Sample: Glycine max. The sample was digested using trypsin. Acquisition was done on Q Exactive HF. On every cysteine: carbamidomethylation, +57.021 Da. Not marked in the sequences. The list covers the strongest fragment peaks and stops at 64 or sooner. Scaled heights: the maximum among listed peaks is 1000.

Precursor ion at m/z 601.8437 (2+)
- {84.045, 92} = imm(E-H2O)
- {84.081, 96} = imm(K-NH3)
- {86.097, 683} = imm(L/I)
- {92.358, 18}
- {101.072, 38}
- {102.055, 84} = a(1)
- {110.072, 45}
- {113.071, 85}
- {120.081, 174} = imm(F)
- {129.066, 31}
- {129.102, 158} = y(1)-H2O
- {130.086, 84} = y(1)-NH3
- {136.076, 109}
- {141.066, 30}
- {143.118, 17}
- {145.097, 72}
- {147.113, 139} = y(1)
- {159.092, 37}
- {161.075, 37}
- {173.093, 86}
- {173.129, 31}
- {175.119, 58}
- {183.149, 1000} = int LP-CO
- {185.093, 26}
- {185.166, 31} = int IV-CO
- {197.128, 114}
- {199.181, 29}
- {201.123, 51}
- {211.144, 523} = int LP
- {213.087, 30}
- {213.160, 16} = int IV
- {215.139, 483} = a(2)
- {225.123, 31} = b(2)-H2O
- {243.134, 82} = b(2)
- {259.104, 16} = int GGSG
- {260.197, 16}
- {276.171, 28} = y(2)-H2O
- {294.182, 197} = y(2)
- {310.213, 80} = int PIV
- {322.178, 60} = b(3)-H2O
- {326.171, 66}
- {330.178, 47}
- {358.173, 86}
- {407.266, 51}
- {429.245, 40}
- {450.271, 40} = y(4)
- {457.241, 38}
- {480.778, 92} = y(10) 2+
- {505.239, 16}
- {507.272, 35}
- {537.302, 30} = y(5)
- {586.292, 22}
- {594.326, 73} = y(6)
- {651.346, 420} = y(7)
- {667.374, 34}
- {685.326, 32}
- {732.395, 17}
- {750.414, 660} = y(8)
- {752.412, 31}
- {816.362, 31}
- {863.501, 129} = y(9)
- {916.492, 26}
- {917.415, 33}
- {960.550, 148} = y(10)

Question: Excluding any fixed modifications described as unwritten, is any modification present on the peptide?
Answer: No, there is none to report.

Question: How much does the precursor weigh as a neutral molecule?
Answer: Take the m/z, subtract 1.00728, multiply what remains by 2, and you get 1201.673 Da.

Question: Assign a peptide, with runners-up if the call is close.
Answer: ELPIVGGSGVFK
Estimated confidence: 0.99

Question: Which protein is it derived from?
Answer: Dirigent protein (LOC100811628, I1JL51), residues 177 to 188 (shared; other genes: 2).

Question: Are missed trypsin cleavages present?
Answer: Missed sites: 0.

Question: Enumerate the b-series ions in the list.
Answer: b2.

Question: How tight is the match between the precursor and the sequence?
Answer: Theory gives m/z 601.8426; the error is then +1.8 ppm.